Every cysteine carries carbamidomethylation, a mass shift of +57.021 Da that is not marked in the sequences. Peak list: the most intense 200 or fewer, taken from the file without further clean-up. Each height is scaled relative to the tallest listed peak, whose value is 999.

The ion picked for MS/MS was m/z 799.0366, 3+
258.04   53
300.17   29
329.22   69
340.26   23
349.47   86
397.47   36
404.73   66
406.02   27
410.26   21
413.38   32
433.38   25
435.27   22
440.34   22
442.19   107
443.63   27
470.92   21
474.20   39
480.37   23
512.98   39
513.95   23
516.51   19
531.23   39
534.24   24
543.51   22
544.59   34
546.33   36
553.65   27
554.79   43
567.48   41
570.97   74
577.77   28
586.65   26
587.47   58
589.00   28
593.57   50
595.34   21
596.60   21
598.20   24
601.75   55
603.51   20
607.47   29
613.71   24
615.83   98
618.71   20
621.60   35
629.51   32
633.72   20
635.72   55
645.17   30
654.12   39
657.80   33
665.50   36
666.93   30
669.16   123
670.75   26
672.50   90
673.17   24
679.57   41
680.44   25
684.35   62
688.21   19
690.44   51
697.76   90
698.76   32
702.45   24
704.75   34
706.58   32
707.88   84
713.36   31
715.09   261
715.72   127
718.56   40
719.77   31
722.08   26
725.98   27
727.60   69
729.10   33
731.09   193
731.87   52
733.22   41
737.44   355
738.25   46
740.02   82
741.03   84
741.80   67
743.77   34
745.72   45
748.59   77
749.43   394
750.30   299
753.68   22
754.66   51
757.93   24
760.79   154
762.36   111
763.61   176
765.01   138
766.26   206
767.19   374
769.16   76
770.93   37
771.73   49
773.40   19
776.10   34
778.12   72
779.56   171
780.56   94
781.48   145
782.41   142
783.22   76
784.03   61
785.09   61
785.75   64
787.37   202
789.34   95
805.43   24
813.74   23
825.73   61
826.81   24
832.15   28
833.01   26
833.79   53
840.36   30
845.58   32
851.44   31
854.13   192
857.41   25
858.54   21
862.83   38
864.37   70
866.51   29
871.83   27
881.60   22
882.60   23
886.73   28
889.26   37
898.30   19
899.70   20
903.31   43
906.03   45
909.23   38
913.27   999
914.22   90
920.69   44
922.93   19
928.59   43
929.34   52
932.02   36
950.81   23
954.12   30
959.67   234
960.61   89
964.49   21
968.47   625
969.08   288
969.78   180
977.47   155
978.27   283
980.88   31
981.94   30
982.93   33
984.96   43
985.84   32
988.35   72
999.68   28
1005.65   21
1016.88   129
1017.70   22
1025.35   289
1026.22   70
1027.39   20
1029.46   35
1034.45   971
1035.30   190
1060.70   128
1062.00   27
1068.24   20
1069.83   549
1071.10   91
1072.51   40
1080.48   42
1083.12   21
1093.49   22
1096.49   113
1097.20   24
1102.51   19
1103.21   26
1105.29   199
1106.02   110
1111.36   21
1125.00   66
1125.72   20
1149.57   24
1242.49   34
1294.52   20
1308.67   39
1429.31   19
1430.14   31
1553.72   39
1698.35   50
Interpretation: DAAALETQS[Phospho]PEDFDQPSPLRK (99%)
Mods: phosphorylation on S9
Formula: C99H156N27O40P
Calculated monoisotopic mass: 2394.0741 Da
Precursor mass error: +5.8 ppm
Bonds covered: 9 of 20
Source protein: Sucrose transport protein SUC1 (SUC1, Q39232)
Protein's organism: Arabidopsis thaliana
Measured neutral mass: 2394.088 Da
Fragment ions:
m/z 258.04: b3
m/z 329.22: b4
m/z 349.47: y6 2+
m/z 442.19: b5
m/z 672.50: b7
m/z 715.09: y12 2+
m/z 749.43: y13-H3PO4 2+
m/z 760.79: y20 3+
m/z 789.34: y13-H2O 2+
m/z 913.27: y15 2+
m/z 968.47: y16-H2O 2+
m/z 977.47: y16 2+
m/z 1034.45: y17 2+
m/z 1060.70: y18-H2O 2+
m/z 1069.83: y18 2+
m/z 1105.29: y19 2+

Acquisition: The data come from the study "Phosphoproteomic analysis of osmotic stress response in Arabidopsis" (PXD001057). Species: Arabidopsis thaliana. The sample: strain: Columbia-0; genotype: wild type; time: 10 d growth, 5 min treatment; medium: modified Murashige and Skoog liquid medium with 1% sucrose; extract: soluble fraction, phosphopeptides enriched by TiO2; fraction: SCX fraction 8. The instrument used was LTQ Orbitrap. The fragment scans are low resolution (about ±0.5 m/z).